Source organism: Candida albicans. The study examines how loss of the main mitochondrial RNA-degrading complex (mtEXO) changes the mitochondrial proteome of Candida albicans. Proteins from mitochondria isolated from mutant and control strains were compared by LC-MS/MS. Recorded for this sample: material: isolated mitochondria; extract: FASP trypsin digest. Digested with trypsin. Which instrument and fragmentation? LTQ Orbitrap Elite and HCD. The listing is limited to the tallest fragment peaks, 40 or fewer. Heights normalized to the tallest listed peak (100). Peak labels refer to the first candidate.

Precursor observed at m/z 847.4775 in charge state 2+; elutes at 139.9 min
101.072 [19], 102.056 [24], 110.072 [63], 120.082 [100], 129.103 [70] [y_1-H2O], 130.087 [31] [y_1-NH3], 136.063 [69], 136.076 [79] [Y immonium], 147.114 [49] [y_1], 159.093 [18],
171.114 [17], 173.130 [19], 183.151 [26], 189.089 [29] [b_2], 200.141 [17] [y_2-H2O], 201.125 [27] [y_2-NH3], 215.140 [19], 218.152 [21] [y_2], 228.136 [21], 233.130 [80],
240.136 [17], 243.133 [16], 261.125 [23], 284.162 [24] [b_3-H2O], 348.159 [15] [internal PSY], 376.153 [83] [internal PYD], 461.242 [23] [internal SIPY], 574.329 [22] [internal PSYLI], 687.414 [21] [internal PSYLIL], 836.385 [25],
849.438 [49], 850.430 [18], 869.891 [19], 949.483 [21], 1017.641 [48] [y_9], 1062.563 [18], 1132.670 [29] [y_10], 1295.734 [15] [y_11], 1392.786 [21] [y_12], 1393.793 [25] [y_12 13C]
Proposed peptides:
1) TSIPYDPSYLILIAK: near certain
PTMs: none
Chemical formula: C81H128N16O23
Calculated monoisotopic mass: 1692.9338 Da
Mass error: +3.9 ppm
Matched intensity: 49%
From protein: Uncharacterized protein (FOB64_000518, A0A8H6C4B8)
Protein positions: 64-78
Order not fixed by the main ion series: T1-S2, P7-I13